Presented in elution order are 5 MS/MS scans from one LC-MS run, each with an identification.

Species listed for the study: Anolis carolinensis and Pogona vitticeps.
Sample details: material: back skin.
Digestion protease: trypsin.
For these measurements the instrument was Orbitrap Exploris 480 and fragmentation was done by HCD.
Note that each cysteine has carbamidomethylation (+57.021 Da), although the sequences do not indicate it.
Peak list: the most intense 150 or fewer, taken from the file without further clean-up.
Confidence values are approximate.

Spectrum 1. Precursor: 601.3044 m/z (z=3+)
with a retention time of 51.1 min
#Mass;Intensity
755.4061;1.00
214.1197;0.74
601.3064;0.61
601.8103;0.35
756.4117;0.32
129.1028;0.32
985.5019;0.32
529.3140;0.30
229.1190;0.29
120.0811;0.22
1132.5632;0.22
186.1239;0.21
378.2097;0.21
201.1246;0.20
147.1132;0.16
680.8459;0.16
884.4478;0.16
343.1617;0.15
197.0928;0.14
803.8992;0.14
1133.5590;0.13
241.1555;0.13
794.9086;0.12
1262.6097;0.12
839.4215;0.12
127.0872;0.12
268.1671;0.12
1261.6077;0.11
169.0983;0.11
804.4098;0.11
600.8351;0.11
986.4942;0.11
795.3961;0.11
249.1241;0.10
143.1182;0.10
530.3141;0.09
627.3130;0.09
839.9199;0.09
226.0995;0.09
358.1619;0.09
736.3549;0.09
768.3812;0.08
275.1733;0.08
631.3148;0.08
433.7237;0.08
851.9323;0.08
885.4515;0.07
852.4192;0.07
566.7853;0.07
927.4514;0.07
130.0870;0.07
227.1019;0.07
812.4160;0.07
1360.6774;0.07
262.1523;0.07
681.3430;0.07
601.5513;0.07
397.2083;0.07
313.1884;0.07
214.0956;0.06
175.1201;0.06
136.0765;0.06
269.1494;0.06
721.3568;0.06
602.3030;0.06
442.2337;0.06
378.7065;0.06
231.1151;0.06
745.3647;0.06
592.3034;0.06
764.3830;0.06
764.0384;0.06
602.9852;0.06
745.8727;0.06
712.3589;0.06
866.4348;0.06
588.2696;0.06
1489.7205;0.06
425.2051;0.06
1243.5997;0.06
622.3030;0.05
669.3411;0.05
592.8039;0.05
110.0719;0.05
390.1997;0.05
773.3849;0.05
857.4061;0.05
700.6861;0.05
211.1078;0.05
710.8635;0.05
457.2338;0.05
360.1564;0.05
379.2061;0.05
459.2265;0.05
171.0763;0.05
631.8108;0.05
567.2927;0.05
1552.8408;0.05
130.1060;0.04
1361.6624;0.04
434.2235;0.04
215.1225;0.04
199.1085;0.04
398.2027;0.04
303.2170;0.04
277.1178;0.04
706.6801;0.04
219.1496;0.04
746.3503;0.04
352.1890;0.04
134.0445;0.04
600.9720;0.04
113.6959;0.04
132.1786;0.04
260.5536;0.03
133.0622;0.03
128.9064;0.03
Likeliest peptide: VNVEVEFTEPEPERK
Match probability: 99%
Alternatives: n/a
Calculated mass: 1800.8894 Da
Protein: Titin (TTN, A0ABM5EUM0)
Protein positions: 1592-1606
Organism: Pogona vitticeps
Stretches of unproven order: P10-E11, P12-E13
Interpreted peaks:
120.0811  imm F
129.1028  y1-H2O
130.0870  y1-NH3
130.1060  y1-H2O isotope
147.1132  y1
186.1239  a2
197.0928  b2-NH3
199.1085  int. EP-CO
201.1246  int. VE-CO
211.1078  int. VE-H2O
214.1197  b2
215.1225  b2 isotope
227.1019  int. EP
229.1190  int. VE
231.1151  int. FT-H2O
249.1241  int. FT
277.1178  int. EF
303.2170  y2
313.1884  b3
343.1617  int. NVE
358.1619  int. EVE
378.2097  y6 2+
425.2051  b4-NH3
433.7237  y7-H2O 2+
434.2235  y7-H2O 2+ isotope
442.2337  b4
457.2338  int. VEVE
529.3140  y4
530.3141  y4 isotope
566.7853  y9 2+
601.3064  precursor 3+
622.3030  y10-H2O 2+
631.3148  y10 2+
631.8108  y10 2+ isotope
680.8459  y11 2+
681.3430  y11 2+ isotope
736.3549  y12-H2O 2+
745.3647  y12 2+
745.8727  y12 2+ isotope
755.4061  y6
756.4117  y6 isotope
794.9086  y13 2+
851.9323  y14 2+
866.4348  y7-H2O
884.4478  y7
885.4515  y7 isotope
985.5019  y8
1132.5632  y9
1133.5590  y9 isotope
1243.5997  y10-H2O
1261.6077  y10
1262.6097  y10 isotope
1360.6774  y11
1489.7205  y12

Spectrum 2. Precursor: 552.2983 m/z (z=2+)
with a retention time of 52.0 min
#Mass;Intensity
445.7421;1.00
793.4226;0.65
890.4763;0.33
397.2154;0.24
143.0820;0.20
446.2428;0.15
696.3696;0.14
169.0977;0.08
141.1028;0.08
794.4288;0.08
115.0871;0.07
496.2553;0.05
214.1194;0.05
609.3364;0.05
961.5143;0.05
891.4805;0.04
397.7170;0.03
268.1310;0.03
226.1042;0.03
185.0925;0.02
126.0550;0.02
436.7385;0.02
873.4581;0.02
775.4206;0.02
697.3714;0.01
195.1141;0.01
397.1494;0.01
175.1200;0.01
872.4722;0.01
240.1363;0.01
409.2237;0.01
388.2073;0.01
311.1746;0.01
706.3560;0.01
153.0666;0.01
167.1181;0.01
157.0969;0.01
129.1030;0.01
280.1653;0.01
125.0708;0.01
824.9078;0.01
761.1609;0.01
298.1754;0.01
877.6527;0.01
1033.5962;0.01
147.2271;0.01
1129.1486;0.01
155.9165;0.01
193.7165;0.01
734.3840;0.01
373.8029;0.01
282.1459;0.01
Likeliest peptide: AAAPPSLSSFR
Match probability: 99%
Alternatives: n/a
Calculated mass: 1102.5771 Da
Protein: Desmin (DES, A0A6J0THG0)
Protein positions: 53-63
Organism: Pogona vitticeps
Stretches of unproven order: S9-F10
Interpreted peaks:
115.0871  a2
125.0708  b2-H2O
141.1028  int. AP-CO
143.0820  b2
157.0969  int. PS-CO
167.1181  int. PP-CO
169.0977  int. AP
175.1200  y1
185.0925  int. PS
195.1141  int. PP
214.1194  b3
240.1363  int. AAP
280.1653  int. PSL-H2O
282.1459  int. PPS
298.1754  int. PSL
311.1746  b4
388.2073  y7-H2O 2+
397.2154  y7 2+
397.7170  y7 2+ isotope
409.2237  y3
436.7385  y8-H2O 2+
445.7421  y8 2+
446.2428  y8 2+ isotope
496.2553  y4
609.3364  y5
696.3696  y6
697.3714  y6 isotope
793.4226  y7
794.4288  y7 isotope
872.4722  y8-H2O
873.4581  y8-NH3
890.4763  y8
891.4805  y8 isotope
961.5143  y9

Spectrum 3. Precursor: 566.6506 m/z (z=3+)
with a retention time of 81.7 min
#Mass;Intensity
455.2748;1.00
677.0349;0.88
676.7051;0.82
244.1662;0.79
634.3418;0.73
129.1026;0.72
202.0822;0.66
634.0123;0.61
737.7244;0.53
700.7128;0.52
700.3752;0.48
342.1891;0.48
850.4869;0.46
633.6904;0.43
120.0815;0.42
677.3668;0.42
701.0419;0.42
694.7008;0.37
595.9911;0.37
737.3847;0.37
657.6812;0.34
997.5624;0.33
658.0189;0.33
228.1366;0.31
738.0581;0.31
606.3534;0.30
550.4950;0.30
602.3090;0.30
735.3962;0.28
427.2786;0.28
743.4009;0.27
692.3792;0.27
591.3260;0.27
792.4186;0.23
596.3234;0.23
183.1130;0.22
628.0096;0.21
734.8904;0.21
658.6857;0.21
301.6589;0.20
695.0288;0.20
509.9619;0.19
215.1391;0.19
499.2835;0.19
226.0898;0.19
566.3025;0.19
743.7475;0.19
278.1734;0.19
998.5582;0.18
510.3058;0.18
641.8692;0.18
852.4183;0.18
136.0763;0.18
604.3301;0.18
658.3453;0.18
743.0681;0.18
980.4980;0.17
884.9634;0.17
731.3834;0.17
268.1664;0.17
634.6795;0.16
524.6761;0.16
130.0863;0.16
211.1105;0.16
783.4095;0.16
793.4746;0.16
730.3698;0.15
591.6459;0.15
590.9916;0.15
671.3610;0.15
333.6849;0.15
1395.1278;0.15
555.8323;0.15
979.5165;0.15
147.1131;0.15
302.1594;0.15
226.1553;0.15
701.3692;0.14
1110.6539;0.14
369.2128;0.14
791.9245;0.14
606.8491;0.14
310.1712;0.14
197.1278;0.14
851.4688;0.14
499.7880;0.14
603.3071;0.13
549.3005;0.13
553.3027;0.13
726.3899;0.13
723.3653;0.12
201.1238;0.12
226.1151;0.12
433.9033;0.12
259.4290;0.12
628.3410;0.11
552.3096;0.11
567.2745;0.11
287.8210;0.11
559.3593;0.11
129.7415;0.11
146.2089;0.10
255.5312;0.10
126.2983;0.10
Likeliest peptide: SNLTATLFGPHTIIGR
Match probability: 99%
Alternatives: n/a
Calculated mass: 1696.9261 Da
Protein: Superoxide dismutase [Cu-Zn] (SOD3, A0A6J0SID5)
Protein positions: 163-178
Organism: Pogona vitticeps
Stretches of unproven order: S1-N2, P10-H11, T12-R16
Interpreted peaks:
120.0815  imm F
202.0822  b2
499.2835  y9 2+
499.7880  y9 2+ isotope
555.8323  y10 2+
559.3593  y5
606.3534  y11 2+
641.8692  y12 2+
692.3792  y13 2+
793.4746  y7
850.4869  y8
997.5624  y9
998.5582  y9 isotope
1110.6539  y10

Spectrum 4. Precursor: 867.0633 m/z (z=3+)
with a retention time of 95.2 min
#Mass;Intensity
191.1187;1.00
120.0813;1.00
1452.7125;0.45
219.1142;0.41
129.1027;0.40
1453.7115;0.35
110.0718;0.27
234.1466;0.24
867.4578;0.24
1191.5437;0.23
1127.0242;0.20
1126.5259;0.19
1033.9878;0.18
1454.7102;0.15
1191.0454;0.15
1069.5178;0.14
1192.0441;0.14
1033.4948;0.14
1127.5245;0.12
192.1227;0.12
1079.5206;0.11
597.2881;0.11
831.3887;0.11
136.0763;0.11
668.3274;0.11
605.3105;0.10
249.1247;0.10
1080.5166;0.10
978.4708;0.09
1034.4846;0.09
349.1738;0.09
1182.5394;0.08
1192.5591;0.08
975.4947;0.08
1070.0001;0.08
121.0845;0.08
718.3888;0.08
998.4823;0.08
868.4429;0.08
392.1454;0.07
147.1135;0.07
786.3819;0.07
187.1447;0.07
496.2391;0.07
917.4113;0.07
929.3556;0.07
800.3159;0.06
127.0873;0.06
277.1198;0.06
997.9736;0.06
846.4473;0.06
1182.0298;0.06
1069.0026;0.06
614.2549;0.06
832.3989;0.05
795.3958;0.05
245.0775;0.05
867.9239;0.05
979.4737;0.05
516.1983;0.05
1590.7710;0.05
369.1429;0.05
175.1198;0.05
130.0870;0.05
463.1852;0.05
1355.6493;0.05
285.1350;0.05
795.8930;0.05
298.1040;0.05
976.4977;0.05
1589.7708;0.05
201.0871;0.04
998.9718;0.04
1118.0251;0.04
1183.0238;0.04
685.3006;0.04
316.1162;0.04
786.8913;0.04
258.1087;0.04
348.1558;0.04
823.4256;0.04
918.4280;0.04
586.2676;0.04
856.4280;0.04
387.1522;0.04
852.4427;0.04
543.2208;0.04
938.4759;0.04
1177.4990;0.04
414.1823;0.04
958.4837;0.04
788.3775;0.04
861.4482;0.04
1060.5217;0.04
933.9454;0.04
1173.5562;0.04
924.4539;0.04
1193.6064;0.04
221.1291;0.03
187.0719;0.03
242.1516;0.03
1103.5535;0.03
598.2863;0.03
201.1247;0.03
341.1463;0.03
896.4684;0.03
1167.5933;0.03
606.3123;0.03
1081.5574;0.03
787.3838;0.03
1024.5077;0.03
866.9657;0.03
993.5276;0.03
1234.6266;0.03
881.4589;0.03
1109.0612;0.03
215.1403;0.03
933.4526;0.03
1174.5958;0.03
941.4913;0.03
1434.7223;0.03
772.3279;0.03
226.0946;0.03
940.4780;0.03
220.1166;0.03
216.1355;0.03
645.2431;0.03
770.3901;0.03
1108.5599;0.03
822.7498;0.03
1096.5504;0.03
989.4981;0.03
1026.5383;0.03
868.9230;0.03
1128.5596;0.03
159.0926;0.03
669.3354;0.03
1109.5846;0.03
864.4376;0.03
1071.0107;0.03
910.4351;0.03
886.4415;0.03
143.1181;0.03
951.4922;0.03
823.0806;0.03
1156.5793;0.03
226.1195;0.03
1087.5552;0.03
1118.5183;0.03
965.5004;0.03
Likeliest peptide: AFEDAAEEFHPYITFYATFDSK
Match probability: 99%
Alternatives: n/a
Calculated mass: 2598.1591 Da
Protein: Calsequestrin (CASQ1, A0A6J0U028)
Protein positions: 184-205
Organism: Pogona vitticeps
Stretches of unproven order: A1-F2, E8-F9, Y12-I13
Interpreted peaks:
110.0718  imm H
120.0813  imm F
121.0845  imm F isotope
129.1027  y1-H2O
130.0870  y1-NH3
136.0763  imm Y
147.1135  y1
187.0719  int. DA
187.1447  int. IT-CO
191.1187  a2
192.1227  a2 isotope
201.0871  int. AE
215.1403  int. IT
216.1355  y2-H2O
219.1142  b2
220.1166  b2 isotope
221.1291  int. TF-CO
234.1466  y2
245.0775  int. ED
249.1247  int. TF
258.1087  int. DAA
277.1198  int. FE
285.1350  int. FH
298.1040  int. EDA-H2O
316.1162  int. EDA
348.1558  b3
349.1738  y3
387.1522  int. EDAA
392.1454  int. FED
414.1823  int. EFH
463.1852  b4
496.2391  y4
543.2208  int. EEFH
597.2881  y5
598.2863  y5 isotope
668.3274  y6
669.3354  y6 isotope
786.3819  y13-H2O 2+
795.3958  y13 2+
795.8930  y13 2+ isotope
831.3887  y7
832.3989  y7 isotope
924.4539  y15-H2O 2+
933.4526  y15 2+
978.4708  y8
979.4737  y8 isotope
997.9736  y16 2+
998.4823  y16 2+ isotope
1033.4948  y17 2+
1033.9878  y17 2+ isotope
1034.4846  y17 2+ 2nd isotope
1069.0026  y18 2+
1079.5206  y9
1080.5166  y9 isotope
1118.0251  y19-NH3 2+
1118.5183  y19-NH3 2+ isotope
1126.5259  y19 2+
1127.0242  y19 2+ isotope
1127.5245  y19 2+ 2nd isotope
1174.5958  y10-H2O
1182.0298  y20-H2O 2+
1182.5394  y20-H2O 2+ isotope
1191.0454  y20 2+
1191.5437  y20 2+ isotope
1192.0441  y20 2+ 2nd isotope
1355.6493  y11
1434.7223  y12-H2O
1452.7125  y12
1453.7115  y12 isotope
1454.7102  y12 2nd isotope
1589.7708  y13
1590.7710  y13 isotope

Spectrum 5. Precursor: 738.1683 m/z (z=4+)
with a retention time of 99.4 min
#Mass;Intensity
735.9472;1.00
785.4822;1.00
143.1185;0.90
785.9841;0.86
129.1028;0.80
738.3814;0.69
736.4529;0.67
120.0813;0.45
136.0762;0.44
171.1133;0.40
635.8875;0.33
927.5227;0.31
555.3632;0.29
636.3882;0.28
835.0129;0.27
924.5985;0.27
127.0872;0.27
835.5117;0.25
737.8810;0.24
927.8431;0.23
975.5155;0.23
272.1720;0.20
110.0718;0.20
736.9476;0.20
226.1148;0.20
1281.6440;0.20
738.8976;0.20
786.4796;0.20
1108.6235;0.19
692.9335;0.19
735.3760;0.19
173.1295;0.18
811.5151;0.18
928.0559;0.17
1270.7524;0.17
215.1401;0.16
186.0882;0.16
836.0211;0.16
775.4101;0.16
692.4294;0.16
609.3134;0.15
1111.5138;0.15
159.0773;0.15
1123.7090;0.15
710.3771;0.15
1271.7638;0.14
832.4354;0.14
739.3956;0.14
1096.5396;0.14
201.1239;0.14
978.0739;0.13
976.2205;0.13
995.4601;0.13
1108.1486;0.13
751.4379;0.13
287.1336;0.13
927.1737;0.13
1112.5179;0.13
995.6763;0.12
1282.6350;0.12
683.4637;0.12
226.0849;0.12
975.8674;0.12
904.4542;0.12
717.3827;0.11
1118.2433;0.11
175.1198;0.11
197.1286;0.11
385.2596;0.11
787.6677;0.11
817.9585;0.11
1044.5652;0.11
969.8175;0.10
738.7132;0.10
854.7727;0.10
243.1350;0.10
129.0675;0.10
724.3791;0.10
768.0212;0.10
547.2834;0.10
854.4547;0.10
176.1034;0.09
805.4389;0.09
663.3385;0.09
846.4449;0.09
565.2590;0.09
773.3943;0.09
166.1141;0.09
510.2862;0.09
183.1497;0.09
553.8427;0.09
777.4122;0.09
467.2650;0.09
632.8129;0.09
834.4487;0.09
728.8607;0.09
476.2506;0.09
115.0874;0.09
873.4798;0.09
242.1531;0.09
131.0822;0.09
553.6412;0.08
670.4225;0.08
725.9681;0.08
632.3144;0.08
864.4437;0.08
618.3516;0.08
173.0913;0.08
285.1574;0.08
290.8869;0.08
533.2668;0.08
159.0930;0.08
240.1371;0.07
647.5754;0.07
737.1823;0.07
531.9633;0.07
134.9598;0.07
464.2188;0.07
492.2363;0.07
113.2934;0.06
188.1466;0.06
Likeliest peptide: AVTGYKDPYTGQVVSLFQALQKGLLPR
Match probability: 99%
Alternatives: n/a
Calculated mass: 2948.6124 Da
Protein: Plectin isoform X1 (PLEC, A0A6J0ULI9)
Protein positions: 3258-3284
Organism: Pogona vitticeps
Stretches of unproven order: A1-V2, T3-D7, G11-Q12, Q18-A19, G23-L24
Interpreted peaks:
120.0813  imm F
131.0822  int. TG-CO
136.0762  imm Y
143.1185  a2
159.0773  int. TG
171.1133  b2
173.1295  int. VT-CO
175.1198  y1
186.0882  int. GQ
201.1239  int. VT
242.1531  int. LQ
272.1720  y2
285.1574  int. GQV
287.1336  int. TGQ
385.2596  y3
464.2188  int. GYKD
476.2506  int. SLFQ
553.8427  y10-NH3 2+
555.3632  y5
632.3144  b12-H2O 2+
632.8129  b12-H2O 2+ isotope
635.8875  y11 2+
636.3882  y11 2+ isotope
683.4637  y6
692.4294  y12 2+
692.9335  y12 2+ isotope
735.3760  b7
735.9472  y13 2+
736.4529  y13 2+ isotope
785.4822  y14 2+
785.9841  y14 2+ isotope
786.4796  y14 2+ 2nd isotope
811.5151  y7
832.4354  b8
835.0129  y15 2+
835.5117  y15 2+ isotope
924.5985  y8
927.1737  y25 3+
978.0739  y18 2+
1096.5396  b10
1108.1486  y20 2+
1123.7090  y10
1270.7524  y11
1271.7638  y11 isotope